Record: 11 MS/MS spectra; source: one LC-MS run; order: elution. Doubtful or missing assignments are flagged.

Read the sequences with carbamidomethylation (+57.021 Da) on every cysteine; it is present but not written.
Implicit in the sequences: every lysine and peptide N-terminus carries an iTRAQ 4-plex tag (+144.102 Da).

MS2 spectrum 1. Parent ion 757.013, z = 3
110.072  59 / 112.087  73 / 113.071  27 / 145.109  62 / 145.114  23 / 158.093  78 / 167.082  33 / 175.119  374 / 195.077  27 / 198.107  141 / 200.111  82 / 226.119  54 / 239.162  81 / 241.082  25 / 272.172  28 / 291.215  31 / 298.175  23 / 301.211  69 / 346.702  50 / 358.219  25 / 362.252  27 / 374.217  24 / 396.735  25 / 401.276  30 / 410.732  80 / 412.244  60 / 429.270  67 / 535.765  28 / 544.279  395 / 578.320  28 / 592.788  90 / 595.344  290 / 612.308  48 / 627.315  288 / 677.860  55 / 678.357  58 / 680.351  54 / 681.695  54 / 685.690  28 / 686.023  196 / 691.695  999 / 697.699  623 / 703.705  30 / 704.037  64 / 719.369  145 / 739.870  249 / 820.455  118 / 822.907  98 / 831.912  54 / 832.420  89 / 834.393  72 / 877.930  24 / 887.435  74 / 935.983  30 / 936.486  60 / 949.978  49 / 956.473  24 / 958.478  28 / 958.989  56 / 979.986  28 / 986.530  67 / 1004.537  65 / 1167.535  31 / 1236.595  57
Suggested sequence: RQPS[Phospho]PQPS[Phospho]PRDLQSSER
Confidence: 0.99
Elemental formula: C84[13C]3H147N30[15N]O36P2
Organism: Mus musculus
Matched peaks: y1 (175.119), y6 (719.369), y7 (834.393), y9++ (544.279), b1 (301.211), b2 (429.270), y1-NH3 (158.093), y9-NH3++ (535.765), y11-H3PO4++ (627.315), y13-H3PO4++ (739.870), b2-NH3 (412.244), b4-H3PO4 (595.344), b4-H3PO4++ (298.175), b5-H3PO4++ (346.702), b6-H3PO4 (820.455), b6-H3PO4++ (410.732), a2 (401.276), imm. R-NH3 (112.087), intact tag (145.109)

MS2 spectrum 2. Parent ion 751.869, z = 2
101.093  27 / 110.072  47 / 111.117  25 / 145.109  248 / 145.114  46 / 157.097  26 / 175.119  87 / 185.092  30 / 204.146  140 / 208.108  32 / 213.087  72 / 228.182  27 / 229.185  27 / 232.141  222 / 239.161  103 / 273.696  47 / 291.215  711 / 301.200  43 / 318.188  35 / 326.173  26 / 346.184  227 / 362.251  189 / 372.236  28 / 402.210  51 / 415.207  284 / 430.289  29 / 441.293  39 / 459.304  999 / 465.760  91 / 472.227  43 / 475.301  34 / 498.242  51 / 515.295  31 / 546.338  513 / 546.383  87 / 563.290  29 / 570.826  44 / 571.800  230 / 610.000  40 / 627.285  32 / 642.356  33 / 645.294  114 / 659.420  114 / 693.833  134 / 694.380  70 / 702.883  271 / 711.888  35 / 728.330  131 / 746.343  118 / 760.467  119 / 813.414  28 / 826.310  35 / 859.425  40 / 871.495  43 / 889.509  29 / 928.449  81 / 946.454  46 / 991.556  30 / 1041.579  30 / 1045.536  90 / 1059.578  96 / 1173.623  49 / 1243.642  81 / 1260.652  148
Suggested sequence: SNS[Phospho]TETLSPAK
Confidence: 0.90
Lower-ranked matches: SNST[Phospho]ETLSPAK [0.10]
Elemental formula: C54[13C]6H104N15[15N]2O25P
Organism: Mus musculus
Matched peaks under the best match: y1 (291.215), y2 (362.251), y3 (459.304), y4 (546.338), y5 (659.420), y6 (760.467), y7 (889.509), b1 (232.141), b2 (346.184), y3-H2O (441.293), y7-H2O (871.495), y9-H3PO4 (1059.578), y10-H3PO4 (1173.623), b3-H3PO4 (415.207), b5-H3PO4 (645.294), b6-H3PO4 (746.343), b6-H2O (826.310), b7-H3PO4 (859.425), b8-H3PO4 (946.454), a1 (204.146), a2 (318.188), prec-H3PO4++ (702.883), int(SP-CO) (157.097), int(SP) (185.092), intact tag (145.109)

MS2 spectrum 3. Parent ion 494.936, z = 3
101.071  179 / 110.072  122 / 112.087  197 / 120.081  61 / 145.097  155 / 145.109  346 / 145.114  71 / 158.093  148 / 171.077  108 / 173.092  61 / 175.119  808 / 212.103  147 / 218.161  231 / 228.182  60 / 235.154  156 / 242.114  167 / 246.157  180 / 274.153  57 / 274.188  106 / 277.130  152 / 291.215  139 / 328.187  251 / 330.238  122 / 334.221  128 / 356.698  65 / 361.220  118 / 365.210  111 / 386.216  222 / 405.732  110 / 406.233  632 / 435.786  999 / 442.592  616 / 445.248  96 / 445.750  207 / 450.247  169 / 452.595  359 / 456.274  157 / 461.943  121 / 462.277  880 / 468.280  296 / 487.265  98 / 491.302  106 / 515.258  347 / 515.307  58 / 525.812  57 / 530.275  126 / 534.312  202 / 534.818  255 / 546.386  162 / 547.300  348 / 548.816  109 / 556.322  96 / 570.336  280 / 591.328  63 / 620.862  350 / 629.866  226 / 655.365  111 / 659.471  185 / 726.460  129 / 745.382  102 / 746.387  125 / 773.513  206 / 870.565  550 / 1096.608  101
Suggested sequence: TAS[Phospho]EPNLKVR
Confidence: 0.99
Elemental formula: C55[13C]6H108N17[15N]2O21P
Matched peaks: y1 (175.119), y2 (274.188), y3 (546.386), y4 (659.471), y4++ (330.238), y5 (773.513), y6 (870.565), y6++ (435.786), b1 (246.157), y1-NH3 (158.093), y7-H2O++ (491.302), y8-H3PO4++ (534.818), y9-H3PO4++ (570.336), b3-H3PO4 (386.216), b4-H3PO4 (515.258), b8-H3PO4++ (556.322), a1 (218.161), prec-H3PO4+++ (462.277), int(PN) (212.103), imm. R-NH3 (112.087), intact tag (145.109)

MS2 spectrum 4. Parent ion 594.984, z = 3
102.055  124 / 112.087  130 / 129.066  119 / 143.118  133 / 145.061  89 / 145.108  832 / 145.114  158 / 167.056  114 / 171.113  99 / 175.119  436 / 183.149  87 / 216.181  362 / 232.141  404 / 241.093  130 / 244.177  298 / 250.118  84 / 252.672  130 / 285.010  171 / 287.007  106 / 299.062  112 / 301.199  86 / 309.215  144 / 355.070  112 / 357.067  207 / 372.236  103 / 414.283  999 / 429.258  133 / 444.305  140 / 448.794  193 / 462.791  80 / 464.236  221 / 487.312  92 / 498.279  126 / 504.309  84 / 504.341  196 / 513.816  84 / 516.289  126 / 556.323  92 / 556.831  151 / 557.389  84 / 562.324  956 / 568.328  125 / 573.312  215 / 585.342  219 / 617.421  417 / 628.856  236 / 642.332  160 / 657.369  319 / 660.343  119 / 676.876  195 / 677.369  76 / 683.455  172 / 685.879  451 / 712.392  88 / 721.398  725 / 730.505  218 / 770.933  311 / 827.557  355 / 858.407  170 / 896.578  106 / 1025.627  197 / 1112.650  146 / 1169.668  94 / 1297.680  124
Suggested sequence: VAGGSGSES[Phospho]PLLKGR
Confidence: 0.99
Elemental formula: C67[13C]6H128N21[15N]2O26P
Organism: Mus musculus
Matched peaks: y1 (175.119), y2 (232.141), y3 (504.341), y3++ (252.672), y4 (617.421), y4++ (309.215), y5 (730.505), y6 (827.557), y6++ (414.283), b1 (244.177), b3 (372.236), b4 (429.258), b5 (516.289), b6 (573.312), b7 (660.343), y3-NH3 (487.312), y7-H3PO4 (896.578), y7-H3PO4++ (448.794), y8-H3PO4 (1025.627), y9-H3PO4 (1112.650), y9-H3PO4++ (556.831), y10-H3PO4 (1169.668), y10-H3PO4++ (585.342), y11-H3PO4++ (628.856), y12-H3PO4++ (657.369), y13-H3PO4++ (685.879), y14-H3PO4++ (721.398), b5-H2O (498.279), b7-H2O (642.332), b9-H3PO4 (858.407), a1 (216.181), prec-H3PO4+++ (562.324), int(AG) (129.066), int(GS) (145.061), imm. E (102.055), imm. R-NH3 (112.087), intact tag (145.108)

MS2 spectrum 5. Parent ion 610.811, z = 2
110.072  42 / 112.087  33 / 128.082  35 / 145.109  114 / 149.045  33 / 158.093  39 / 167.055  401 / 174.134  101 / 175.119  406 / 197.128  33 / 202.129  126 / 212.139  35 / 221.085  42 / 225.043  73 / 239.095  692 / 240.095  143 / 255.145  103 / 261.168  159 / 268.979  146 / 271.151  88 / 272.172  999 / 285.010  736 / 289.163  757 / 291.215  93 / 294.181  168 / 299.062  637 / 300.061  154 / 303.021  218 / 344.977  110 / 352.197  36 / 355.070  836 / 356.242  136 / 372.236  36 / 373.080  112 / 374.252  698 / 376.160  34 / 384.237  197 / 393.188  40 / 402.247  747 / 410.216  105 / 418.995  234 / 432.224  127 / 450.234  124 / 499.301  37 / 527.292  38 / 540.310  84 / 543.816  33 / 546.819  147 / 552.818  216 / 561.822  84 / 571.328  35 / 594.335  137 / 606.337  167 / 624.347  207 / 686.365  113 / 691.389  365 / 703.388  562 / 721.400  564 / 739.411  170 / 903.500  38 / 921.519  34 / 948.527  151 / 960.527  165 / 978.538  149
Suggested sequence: GSLPPVSS[Phospho]PR
Confidence: 0.90
Lower-ranked matches: GSLPPVS[Phospho]SPR [0.10]
Elemental formula: C47[13C]3H86N14[15N]O18P
Organism: Mus musculus
Matched peaks under the best match: y1 (175.119), y2 (272.172), b1 (202.129), b2 (289.163), b3 (402.247), b4 (499.301), y1-NH3 (158.093), y2-NH3 (255.145), y5-H3PO4 (527.292), y6-H3PO4 (624.347), y7-H3PO4 (721.400), y9-H3PO4 (921.519), b2-H2O (271.151), b3-H2O (384.237), b9-H3PO4 (948.527), a1 (174.134), a2 (261.168), a3 (374.252), prec-H3PO4++ (561.822), int(PV) (197.128), int(PPV) (294.181), imm. R-NH3 (112.087), intact tag (145.109)

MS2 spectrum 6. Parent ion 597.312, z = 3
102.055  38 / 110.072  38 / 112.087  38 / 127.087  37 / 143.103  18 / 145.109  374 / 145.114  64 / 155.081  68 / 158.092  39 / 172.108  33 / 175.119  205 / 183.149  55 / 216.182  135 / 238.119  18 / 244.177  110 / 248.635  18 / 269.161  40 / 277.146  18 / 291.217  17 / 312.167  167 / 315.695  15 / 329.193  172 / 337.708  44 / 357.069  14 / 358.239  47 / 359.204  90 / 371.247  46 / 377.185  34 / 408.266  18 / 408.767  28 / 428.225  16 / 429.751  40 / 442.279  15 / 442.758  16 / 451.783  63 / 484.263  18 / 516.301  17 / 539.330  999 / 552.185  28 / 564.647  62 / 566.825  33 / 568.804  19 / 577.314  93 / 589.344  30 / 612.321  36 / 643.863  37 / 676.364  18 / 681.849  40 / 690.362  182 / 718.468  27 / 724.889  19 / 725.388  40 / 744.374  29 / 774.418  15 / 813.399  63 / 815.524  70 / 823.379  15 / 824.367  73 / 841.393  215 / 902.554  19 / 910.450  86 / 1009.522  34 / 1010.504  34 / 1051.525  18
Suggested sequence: VPS[Phospho]KNQNDPLPGR
Confidence: 0.99
Elemental formula: C68[13C]6H125N22[15N]2O25P
Organism: Mus musculus
Matched peaks: y1 (175.119), y3 (329.193), y4 (442.279), y5 (539.330), y9 (1010.504), b1 (244.177), y1-NH3 (158.092), y3-NH3 (312.167), y11-H3PO4++ (676.364), y12-H3PO4++ (724.889), b8-H3PO4++ (577.314), a1 (216.182), prec-H3PO4+++ (564.647), int(PG-CO) (127.087), int(PG) (155.081), imm. R-NH3 (112.087), intact tag (145.109)

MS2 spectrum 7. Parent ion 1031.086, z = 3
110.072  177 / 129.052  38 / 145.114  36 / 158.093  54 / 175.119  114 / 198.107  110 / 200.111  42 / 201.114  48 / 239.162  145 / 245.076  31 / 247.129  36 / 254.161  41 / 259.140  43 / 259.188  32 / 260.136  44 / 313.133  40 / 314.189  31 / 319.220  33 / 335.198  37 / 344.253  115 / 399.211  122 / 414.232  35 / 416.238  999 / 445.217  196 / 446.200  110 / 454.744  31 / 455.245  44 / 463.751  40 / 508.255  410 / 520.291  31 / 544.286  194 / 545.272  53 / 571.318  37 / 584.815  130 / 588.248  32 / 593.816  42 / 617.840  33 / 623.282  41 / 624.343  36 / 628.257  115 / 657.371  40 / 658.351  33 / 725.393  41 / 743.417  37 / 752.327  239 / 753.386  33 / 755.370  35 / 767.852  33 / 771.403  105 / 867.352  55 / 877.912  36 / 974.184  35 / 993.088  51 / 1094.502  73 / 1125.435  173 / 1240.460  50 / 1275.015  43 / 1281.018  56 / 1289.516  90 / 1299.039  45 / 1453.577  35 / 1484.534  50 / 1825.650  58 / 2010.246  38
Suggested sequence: RDPRS[Phospho]STLEPEDEDDEEDEDTMTR
Confidence: 0.35
Lower-ranked matches: RDPRSS[Phospho]TLEPEDEDDEEDEDTMTR [0.35]; RDPRSST[Phospho]LEPEDEDDEEDEDTMTR [0.30]
Organism: Mus musculus
Matched peaks under the best match: y1 (175.119), y4 (508.255), y5 (623.282), y6 (752.327), y7 (867.352), y9 (1125.435), y10 (1240.460), y12 (1484.534), y15 (1825.650), b2 (416.238), b4++ (335.198), y1-NH3 (158.093), y2-NH3 (259.140), y22-H3PO4++ (1289.516), b2-NH3 (399.211), b2-NH3++ (200.111), b7-H3PO4++ (463.751), b8-H3PO4++ (520.291), b9-H3PO4++ (584.815), b12-H3PO4++ (755.370), int(ED) (245.076), int(PR) (254.161)

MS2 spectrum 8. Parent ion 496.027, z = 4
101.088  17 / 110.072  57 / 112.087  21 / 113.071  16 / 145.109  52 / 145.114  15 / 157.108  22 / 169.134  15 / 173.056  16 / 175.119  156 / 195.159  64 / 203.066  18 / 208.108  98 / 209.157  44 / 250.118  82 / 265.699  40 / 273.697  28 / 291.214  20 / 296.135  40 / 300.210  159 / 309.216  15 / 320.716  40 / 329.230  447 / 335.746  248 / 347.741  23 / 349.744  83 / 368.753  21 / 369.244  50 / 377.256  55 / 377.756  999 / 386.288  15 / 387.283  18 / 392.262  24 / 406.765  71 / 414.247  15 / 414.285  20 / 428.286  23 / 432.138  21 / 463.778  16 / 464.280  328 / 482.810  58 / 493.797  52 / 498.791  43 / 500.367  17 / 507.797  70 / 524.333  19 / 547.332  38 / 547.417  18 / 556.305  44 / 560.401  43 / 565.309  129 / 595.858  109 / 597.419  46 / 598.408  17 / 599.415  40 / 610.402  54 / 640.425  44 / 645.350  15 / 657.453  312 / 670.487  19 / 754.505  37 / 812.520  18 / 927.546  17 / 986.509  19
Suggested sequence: KLS[Phospho]VGGDSDPPLKR
Confidence: 0.99
Elemental formula: C75[13C]9H146N22[15N]3O27P
Organism: Mus musculus
Matched peaks: y1 (175.119), y3 (560.401), y4 (657.453), y4++ (329.230), y5 (754.505), y5++ (377.756), b1++ (209.157), b2++ (265.699), y1-H2O (157.108), y4-NH3 (640.425), y4-NH3++ (320.716), y5-NH3++ (369.244), b3-H3PO4 (599.415), b3-H3PO4++ (300.210), b4-H3PO4++ (349.744), b6-H3PO4 (812.520), b6-H3PO4++ (406.765), b7-H3PO4 (927.546), b7-H3PO4++ (464.280), b8-H3PO4++ (507.797), b9-H3PO4++ (565.309), int(GD) (173.056), int(DS) (203.066), int(LK) (386.288), imm. R-NH3 (112.087), intact tag (145.109)

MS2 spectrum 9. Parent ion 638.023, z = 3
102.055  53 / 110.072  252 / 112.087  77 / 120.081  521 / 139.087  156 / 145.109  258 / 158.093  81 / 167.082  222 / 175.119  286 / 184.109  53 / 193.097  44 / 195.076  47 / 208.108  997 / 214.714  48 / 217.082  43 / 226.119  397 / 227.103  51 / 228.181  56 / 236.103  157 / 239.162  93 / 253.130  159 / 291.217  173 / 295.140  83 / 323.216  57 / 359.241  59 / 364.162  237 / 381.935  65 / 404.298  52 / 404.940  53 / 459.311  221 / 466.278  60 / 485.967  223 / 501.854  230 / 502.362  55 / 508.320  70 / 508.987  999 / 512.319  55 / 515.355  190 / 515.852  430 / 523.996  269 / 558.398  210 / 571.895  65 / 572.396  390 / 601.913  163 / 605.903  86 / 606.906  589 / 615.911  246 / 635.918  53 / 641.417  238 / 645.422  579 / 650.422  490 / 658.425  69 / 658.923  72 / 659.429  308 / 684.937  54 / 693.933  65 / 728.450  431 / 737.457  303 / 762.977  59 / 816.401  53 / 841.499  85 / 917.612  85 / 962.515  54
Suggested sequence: LKDKLLSSSS[Phospho]PQP
Confidence: 0.40
Lower-ranked matches: LKDKLLS[Phospho]SSSPQP [0.25]; LKDKLLSS[Phospho]SSPQP [0.20]; LKDKLLSSS[Phospho]SPQP [0.15]
Organism: Mus musculus
Matched peaks under the best match: b3 (645.422), b3++ (323.216), b4 (917.612), b4++ (459.311), b5++ (515.852), b6++ (572.396), b7++ (615.911), b8++ (659.429), y2-H2O (226.119), y2-NH3 (227.103), b7-H2O++ (606.906), b8-H2O++ (650.422), b9-H2O++ (693.933), b10-H3PO4++ (737.457), intact tag (145.109)

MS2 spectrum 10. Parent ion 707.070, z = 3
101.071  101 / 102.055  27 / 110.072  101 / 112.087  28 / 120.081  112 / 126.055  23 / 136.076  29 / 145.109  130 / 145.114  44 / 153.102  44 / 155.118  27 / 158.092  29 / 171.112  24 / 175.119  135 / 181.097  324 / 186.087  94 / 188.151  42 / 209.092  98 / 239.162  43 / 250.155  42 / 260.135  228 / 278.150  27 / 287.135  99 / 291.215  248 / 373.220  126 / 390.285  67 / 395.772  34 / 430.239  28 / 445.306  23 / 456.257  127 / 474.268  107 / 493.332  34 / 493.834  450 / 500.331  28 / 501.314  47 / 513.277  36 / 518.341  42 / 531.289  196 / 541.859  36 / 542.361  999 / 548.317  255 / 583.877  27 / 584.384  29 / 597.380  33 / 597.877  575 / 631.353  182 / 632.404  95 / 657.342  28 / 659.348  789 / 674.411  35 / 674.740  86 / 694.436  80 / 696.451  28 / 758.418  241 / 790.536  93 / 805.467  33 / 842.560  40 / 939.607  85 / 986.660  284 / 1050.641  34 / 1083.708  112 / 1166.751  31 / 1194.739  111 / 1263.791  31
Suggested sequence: DLTGQVPT[Phospho]PPVKQVK
Confidence: 0.99
Elemental formula: C84[13C]9H160N22[15N]3O28P
Organism: Mus musculus
Matched peaks: y1 (291.215), y2 (390.285), y3 (518.341), y4 (790.536), y4++ (395.772), y5++ (445.306), y6 (986.660), y6++ (493.834), y7 (1083.708), y7++ (542.361), b1 (260.135), b2 (373.220), b3 (474.268), b4 (531.289), b5 (659.348), b6 (758.418), y3-H2O (500.331), y3-NH3 (501.314), y8-H3PO4 (1166.751), y8-H3PO4++ (583.877), y9-H3PO4 (1263.791), y9-H3PO4++ (632.404), b3-H2O (456.257), b4-H2O (513.277), a5 (631.353), prec-H3PO4+++ (674.411), int(GQ-CO) (158.092), int(GQ) (186.087), int(TGQ) (287.135), int(PVKQ) (597.380), int(PPVKQ) (694.436), int(PVKQV) (696.451), imm. Q (101.071), intact tag (145.109)

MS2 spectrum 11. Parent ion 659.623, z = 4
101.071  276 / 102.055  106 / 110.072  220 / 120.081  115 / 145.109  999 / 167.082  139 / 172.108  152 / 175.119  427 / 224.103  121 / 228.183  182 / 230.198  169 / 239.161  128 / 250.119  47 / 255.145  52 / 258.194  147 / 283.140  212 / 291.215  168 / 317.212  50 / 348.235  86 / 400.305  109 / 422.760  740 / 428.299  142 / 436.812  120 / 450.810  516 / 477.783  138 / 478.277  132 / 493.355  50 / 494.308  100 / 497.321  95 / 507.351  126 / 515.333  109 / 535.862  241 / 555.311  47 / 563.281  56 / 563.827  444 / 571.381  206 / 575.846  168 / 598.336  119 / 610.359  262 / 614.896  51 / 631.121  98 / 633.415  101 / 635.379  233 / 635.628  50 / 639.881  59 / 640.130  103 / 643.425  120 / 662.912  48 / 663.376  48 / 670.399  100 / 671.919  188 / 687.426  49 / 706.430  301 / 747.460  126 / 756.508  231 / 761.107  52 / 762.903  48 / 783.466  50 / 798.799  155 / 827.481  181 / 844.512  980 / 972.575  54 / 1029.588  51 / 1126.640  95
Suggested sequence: IGLSLKLGASNS[Phospho]PGQPNSVKR
Confidence: 0.98
Elemental formula: C103[13C]9H196N32[15N]3O35P
Organism: Mus musculus
Matched peaks: y1 (175.119), y4 (633.415), y4++ (317.212), y5 (747.460), y6 (844.512), y6++ (422.760), y7 (972.575), y8 (1029.588), y9 (1126.640), y9++ (563.827), b1 (258.194), b3 (428.299), b4 (515.333), b6++ (450.810), b7++ (507.351), b8++ (535.862), b9++ (571.381), b10++ (614.896), b11++ (671.919), y6-NH3 (827.481), y7-H2O++ (477.783), y7-NH3++ (478.277), y9-NH3++ (555.311), y10-H3PO4++ (598.336), y14-H3PO4++ (762.903), b4-H2O (497.321), b11-H2O++ (662.912), b12-H3PO4++ (706.430), b14-H3PO4++ (783.466), a1 (230.198), a3 (400.305), int(PGQ) (283.140), int(PNSVK) (670.399), imm. Q (101.071), intact tag (145.109)

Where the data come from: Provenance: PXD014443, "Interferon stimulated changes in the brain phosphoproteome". The sample is from Mus musculus. Conditions of this sample: material: primary astrocytes; extract: singly phosphorylated peptides; fraction: 2. Proteolysis was carried out with trypsin. The experiment used Q Exactive as its mass spectrometer.